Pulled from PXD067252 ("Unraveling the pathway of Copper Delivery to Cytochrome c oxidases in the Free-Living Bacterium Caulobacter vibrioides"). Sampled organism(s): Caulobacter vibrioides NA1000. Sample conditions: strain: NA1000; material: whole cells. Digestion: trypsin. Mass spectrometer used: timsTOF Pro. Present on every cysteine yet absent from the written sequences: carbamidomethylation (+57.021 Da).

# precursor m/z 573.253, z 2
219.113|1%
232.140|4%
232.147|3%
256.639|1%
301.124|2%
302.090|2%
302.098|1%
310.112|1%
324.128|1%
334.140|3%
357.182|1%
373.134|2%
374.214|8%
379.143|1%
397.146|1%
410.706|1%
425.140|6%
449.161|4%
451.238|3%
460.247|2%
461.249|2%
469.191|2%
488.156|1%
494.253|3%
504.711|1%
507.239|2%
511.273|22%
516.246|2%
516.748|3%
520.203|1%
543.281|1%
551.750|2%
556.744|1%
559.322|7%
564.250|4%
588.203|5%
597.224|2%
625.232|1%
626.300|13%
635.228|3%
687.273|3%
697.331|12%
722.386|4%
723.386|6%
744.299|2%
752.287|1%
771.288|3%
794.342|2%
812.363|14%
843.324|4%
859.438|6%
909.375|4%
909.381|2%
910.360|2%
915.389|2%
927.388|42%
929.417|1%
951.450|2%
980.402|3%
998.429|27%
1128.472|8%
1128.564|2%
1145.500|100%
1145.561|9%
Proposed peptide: FADDADHAQR
Match probability: 99%
Competing matches: none in contention
Chemical formula: C47H68N16O18
Intensity explained: 69%
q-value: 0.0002
Protein's organism: Caulobacter vibrioides
Neutral mass: 1144.491 Da
Cleavage: one end was not made by the enzyme
Stretches of unproven order: Q9-R10
Annotated peaks:
219.113|1% (b(2))
232.140|4% (n/a)
232.147|3% (n/a)
256.639|1% (n/a)
301.124|2% (n/a)
302.090|2% (n/a)
302.098|1% (internal ADD)
310.112|1% (n/a)
324.128|1% (internal ADH)
334.140|3% (b(3))
357.182|1% (n/a)
373.134|2% (internal ADDA)
374.214|8% (y(3))
379.143|1% (n/a)
397.146|1% (n/a)
410.706|1% (n/a)
425.140|6% (n/a)
449.161|4% (b(4))
451.238|3% (n/a)
460.247|2% (n/a)
461.249|2% (n/a)
469.191|2% (n/a)
488.156|1% (n/a)
494.253|3% (n/a)
504.711|1% (n/a)
507.239|2% (n/a)
511.273|22% (y(4))
516.246|2% (n/a)
516.748|3% (n/a)
520.203|1% (b(5))
543.281|1% (n/a)
551.750|2% (n/a)
556.744|1% (n/a)
559.322|7% (n/a)
564.250|4% (parent-H2O^2)
588.203|5% (n/a)
597.224|2% (n/a)
625.232|1% (n/a)
626.300|13% (y(5))
635.228|3% (b(6))
687.273|3% (n/a)
697.331|12% (y(6))
722.386|4% (n/a)
723.386|6% (n/a)
744.299|2% (n/a)
752.287|1% (n/a)
771.288|3% (n/a)
794.342|2% (n/a)
812.363|14% (y(7))
843.324|4% (b(8))
859.438|6% (n/a)
909.375|4% (n/a)
909.381|2% (y(8)-H2O)
910.360|2% (y(8)-NH3)
915.389|2% (n/a)
927.388|42% (y(8))
929.417|1% (n/a)
951.450|2% (n/a)
980.402|3% (n/a)
998.429|27% (y(9))
1128.472|8% (n/a)
1128.564|2% (n/a)
1145.500|100% (parent)
1145.561|9% (n/a)